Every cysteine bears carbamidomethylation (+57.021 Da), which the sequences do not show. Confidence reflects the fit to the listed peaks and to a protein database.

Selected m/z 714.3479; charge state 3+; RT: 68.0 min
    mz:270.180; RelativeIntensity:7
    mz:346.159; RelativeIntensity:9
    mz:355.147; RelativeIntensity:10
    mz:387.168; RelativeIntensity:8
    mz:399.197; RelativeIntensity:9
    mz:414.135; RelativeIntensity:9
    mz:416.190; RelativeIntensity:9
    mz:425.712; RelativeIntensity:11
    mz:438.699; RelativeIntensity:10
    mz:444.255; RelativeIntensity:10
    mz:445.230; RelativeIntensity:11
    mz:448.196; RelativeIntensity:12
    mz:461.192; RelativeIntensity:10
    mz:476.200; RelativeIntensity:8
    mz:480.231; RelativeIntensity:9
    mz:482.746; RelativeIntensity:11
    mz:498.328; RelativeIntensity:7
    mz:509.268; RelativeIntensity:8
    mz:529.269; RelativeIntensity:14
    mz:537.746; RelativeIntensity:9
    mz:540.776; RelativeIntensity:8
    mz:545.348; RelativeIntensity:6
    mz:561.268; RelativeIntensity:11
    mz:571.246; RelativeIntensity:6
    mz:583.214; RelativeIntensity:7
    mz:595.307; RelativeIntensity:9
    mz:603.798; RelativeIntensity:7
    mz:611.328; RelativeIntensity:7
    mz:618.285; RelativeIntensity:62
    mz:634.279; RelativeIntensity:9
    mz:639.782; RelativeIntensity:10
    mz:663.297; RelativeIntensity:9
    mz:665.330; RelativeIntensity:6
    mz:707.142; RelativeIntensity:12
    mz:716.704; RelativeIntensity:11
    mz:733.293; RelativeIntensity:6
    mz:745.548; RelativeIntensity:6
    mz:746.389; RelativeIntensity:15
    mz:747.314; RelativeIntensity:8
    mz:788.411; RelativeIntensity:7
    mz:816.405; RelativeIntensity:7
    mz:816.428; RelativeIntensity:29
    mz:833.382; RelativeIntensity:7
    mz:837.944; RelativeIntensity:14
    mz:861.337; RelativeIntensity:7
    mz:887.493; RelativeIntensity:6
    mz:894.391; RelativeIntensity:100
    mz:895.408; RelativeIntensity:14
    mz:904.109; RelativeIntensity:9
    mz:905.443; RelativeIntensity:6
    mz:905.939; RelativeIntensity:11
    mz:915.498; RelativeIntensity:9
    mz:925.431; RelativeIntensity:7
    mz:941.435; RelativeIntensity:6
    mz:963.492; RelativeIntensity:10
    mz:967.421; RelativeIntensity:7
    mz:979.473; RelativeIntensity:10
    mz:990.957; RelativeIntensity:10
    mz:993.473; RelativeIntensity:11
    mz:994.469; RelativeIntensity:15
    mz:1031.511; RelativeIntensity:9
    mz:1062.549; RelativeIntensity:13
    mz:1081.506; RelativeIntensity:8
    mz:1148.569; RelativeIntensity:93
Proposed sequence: ANFPYKEINAVFEGNADNK
Confidence: 90%
Modified residues: none | Precursor mass error: -0.3 ppm | Species: Flavobacterium johnsoniae | Neutral mass: 2140.022 Da
Annotated peaks:
    mz:270.180; RelativeIntensity:7; assignment:unassigned
    mz:346.159; RelativeIntensity:9; assignment:unassigned
    mz:355.147; RelativeIntensity:10; assignment:unassigned
    mz:387.168; RelativeIntensity:8; assignment:unassigned
    mz:399.197; RelativeIntensity:9; assignment:unassigned
    mz:414.135; RelativeIntensity:9; assignment:unassigned
    mz:416.190; RelativeIntensity:9; assignment:unassigned
    mz:425.712; RelativeIntensity:11; assignment:b7++
    mz:438.699; RelativeIntensity:10; assignment:y8-H2O++
    mz:444.255; RelativeIntensity:10; assignment:unassigned
    mz:445.230; RelativeIntensity:11; assignment:unassigned
    mz:448.196; RelativeIntensity:12; assignment:unassigned
    mz:461.192; RelativeIntensity:10; assignment:unassigned
    mz:476.200; RelativeIntensity:8; assignment:unassigned
    mz:480.231; RelativeIntensity:9; assignment:unassigned
    mz:482.746; RelativeIntensity:11; assignment:unassigned
    mz:498.328; RelativeIntensity:7; assignment:unassigned
    mz:509.268; RelativeIntensity:8; assignment:unassigned
    mz:529.269; RelativeIntensity:14; assignment:unassigned
    mz:537.746; RelativeIntensity:9; assignment:unassigned
    mz:540.776; RelativeIntensity:8; assignment:unassigned
    mz:545.348; RelativeIntensity:6; assignment:unassigned
    mz:561.268; RelativeIntensity:11; assignment:y5
    mz:571.246; RelativeIntensity:6; assignment:unassigned
    mz:583.214; RelativeIntensity:7; assignment:unassigned
    mz:595.307; RelativeIntensity:9; assignment:unassigned
    mz:603.798; RelativeIntensity:7; assignment:unassigned
    mz:611.328; RelativeIntensity:7; assignment:unassigned
    mz:618.285; RelativeIntensity:62; assignment:y6
    mz:634.279; RelativeIntensity:9; assignment:unassigned
    mz:639.782; RelativeIntensity:10; assignment:unassigned
    mz:663.297; RelativeIntensity:9; assignment:unassigned
    mz:665.330; RelativeIntensity:6; assignment:unassigned
    mz:707.142; RelativeIntensity:12; assignment:unassigned
    mz:716.704; RelativeIntensity:11; assignment:unassigned
    mz:733.293; RelativeIntensity:6; assignment:unassigned
    mz:745.548; RelativeIntensity:6; assignment:unassigned
    mz:746.389; RelativeIntensity:15; assignment:unassigned
    mz:747.314; RelativeIntensity:8; assignment:y7
    mz:788.411; RelativeIntensity:7; assignment:unassigned
    mz:816.405; RelativeIntensity:7; assignment:unassigned
    mz:816.428; RelativeIntensity:29; assignment:unassigned
    mz:833.382; RelativeIntensity:7; assignment:b7-NH3
    mz:837.944; RelativeIntensity:14; assignment:unassigned
    mz:861.337; RelativeIntensity:7; assignment:unassigned
    mz:887.493; RelativeIntensity:6; assignment:unassigned
    mz:894.391; RelativeIntensity:100; assignment:y8
    mz:895.408; RelativeIntensity:14; assignment:unassigned
    mz:904.109; RelativeIntensity:9; assignment:unassigned
    mz:905.443; RelativeIntensity:6; assignment:unassigned
    mz:905.939; RelativeIntensity:11; assignment:unassigned
    mz:915.498; RelativeIntensity:9; assignment:unassigned
    mz:925.431; RelativeIntensity:7; assignment:unassigned
    mz:941.435; RelativeIntensity:6; assignment:unassigned
    mz:963.492; RelativeIntensity:10; assignment:b8
    mz:967.421; RelativeIntensity:7; assignment:unassigned
    mz:979.473; RelativeIntensity:10; assignment:unassigned
    mz:990.957; RelativeIntensity:10; assignment:unassigned
    mz:993.473; RelativeIntensity:11; assignment:y9
    mz:994.469; RelativeIntensity:15; assignment:unassigned
    mz:1031.511; RelativeIntensity:9; assignment:unassigned
    mz:1062.549; RelativeIntensity:13; assignment:unassigned
    mz:1081.506; RelativeIntensity:8; assignment:unassigned
    mz:1148.569; RelativeIntensity:93; assignment:b10

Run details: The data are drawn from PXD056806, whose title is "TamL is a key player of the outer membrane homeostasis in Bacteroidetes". Sample: Flavobacterium johnsoniae. The sample: medium: CYE medium. enzyme=trypsin. The measurements were made on timsTOF Pro.